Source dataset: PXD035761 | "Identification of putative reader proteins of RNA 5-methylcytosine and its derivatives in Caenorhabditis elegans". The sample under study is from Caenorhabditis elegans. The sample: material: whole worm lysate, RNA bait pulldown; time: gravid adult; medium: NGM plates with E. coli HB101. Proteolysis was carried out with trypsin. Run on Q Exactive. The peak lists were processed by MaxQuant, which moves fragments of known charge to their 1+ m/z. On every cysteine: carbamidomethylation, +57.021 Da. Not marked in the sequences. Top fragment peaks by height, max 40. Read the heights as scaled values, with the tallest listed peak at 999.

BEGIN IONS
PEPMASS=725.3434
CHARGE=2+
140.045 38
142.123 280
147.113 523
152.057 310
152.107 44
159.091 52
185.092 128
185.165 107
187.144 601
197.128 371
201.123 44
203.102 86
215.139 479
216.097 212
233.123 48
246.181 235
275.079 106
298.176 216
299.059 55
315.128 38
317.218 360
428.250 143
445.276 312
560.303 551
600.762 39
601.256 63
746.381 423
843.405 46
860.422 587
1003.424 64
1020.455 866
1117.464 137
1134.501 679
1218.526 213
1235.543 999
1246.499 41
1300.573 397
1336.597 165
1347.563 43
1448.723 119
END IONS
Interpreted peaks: 147.11: y1, 246.18: y2, 317.22: y3, 445.28: y4, 560.30: y5, 746.38: y6, 860.42: y7, 1020.46: y8, 1134.50: y9, 1235.54: y10, 1336.60: y11, 215.14: b2, 428.25: y4-NH3, 843.41: y7-NH3, 1003.42: y8-NH3, 1117.46: y9-NH3, 1218.53: y10-NH3, 197.13: b2-H2O, 298.18: b3-H2O, 187.14: a2, 185.09: internal-TT-H2O, 203.10: internal-TT, 216.10: internal-TN, 275.08: internal-NC, 315.13: internal-DQA, 159.09: imm. W
Call: ITTNCNWDQAVK (0.99)
Mods: only the fixed ones
Molecular formula: C61H96N18O21S
Taxon: Caenorhabditis elegans
Order not shown by the fragments: none